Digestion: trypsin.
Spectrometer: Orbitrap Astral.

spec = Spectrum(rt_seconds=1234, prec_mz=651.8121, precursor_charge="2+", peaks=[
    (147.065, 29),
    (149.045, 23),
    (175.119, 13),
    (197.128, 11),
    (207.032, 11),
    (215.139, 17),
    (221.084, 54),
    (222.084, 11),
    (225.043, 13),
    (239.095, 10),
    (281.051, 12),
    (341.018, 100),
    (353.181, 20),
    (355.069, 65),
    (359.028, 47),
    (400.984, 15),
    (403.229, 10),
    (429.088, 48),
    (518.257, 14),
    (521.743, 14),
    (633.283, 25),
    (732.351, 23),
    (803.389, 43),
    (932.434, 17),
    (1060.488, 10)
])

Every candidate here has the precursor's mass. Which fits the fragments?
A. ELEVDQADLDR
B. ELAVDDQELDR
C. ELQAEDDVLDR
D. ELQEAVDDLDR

It is D, ELQEAVDDLDR.

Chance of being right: 0.99
Annotation: 175.119 [y1], 403.229 [y3], 518.257 [y4], 633.283 [y5], 732.351 [y6], 803.389 [y7], 932.434 [y8], 1060.488 [y9], 521.743 [y9-H2O 2+], 353.181 [b3-H2O], 215.139 [a2]